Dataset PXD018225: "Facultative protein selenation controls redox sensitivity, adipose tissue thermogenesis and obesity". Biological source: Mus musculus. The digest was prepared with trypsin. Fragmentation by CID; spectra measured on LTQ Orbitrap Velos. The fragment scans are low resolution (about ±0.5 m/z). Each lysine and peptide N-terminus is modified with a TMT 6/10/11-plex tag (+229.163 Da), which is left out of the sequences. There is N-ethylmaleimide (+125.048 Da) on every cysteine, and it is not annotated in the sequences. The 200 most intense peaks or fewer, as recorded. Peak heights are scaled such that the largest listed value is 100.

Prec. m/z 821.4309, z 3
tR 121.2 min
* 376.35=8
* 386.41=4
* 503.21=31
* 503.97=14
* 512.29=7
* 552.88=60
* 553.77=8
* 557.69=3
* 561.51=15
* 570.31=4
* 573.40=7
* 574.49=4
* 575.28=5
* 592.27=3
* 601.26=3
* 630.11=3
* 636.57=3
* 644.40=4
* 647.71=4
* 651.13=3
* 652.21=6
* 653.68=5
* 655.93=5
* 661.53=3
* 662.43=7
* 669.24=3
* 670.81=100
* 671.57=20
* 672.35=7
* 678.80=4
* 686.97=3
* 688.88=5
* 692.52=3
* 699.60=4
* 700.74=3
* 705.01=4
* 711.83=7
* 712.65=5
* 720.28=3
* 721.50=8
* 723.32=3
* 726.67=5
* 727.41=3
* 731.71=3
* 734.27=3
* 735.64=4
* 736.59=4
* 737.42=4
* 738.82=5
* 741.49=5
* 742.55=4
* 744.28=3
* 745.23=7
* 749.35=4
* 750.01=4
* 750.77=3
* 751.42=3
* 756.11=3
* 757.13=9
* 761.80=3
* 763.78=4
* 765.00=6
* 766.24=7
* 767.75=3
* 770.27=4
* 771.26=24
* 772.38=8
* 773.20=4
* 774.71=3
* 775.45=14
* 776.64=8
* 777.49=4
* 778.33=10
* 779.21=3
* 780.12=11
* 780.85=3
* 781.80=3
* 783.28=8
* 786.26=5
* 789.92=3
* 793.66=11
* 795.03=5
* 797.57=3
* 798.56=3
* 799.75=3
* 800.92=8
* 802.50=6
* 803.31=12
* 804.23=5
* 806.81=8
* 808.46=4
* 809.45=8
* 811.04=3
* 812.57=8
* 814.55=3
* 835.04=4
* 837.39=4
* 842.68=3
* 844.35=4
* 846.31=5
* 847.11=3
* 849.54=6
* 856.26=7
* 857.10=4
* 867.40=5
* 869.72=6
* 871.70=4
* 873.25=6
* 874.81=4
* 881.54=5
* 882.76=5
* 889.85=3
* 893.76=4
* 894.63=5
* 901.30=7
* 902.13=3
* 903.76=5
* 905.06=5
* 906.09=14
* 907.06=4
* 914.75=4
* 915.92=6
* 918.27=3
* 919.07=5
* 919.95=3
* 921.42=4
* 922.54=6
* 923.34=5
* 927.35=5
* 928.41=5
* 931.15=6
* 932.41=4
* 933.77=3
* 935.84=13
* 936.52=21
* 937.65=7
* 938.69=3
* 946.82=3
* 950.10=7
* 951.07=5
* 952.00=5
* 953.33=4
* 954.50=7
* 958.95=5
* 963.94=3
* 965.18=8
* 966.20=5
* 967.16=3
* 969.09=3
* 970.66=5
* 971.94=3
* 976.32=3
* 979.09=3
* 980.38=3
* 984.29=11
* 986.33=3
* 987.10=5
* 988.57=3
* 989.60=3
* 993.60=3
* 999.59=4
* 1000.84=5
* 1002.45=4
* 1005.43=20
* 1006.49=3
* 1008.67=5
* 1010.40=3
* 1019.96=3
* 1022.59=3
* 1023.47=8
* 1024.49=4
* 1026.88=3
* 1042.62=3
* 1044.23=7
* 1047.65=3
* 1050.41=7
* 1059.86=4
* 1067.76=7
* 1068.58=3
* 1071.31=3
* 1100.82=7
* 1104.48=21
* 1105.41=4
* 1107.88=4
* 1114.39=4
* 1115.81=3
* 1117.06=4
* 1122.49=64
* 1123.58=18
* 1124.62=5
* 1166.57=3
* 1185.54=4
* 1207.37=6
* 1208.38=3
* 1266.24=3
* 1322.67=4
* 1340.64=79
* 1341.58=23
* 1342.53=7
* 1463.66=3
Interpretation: DVMSLFTVPEDCPIGQK - 0.99
Mods: only the fixed ones | Molecular formula: C104[13C]8H178N22[15N]2O33S2 | Calculated mass: 2461.2639 Da | Precursor error: +2.8 ppm | Bonds covered: 5 of 16 | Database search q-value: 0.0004 | Source protein: AMP deaminase 3 (Ampd3, O08739) | Residues: 36-52 | Organism: Mus musculus | Order not shown by the fragments: D1-M3, S4-L5, F6-T7, P9-D11, C12-K17
Matched peaks:
1340.64	y9
670.81	y9^2+
575.28	b3
775.45	b5
1023.47	b7
1122.49	b8
1463.66	b11
1005.43	b7-H2O
1104.48	b8-H2O
552.88	b8-H2O^2+
561.51	y3 or b8^2+
771.26	y5 or y11^2+
776.64	b5 M+1
1006.49	b7-H2O M+1
1024.49	b7 M+1
1105.41	b8-H2O M+1
1123.58	b8 M+1
1341.58	y9 M+1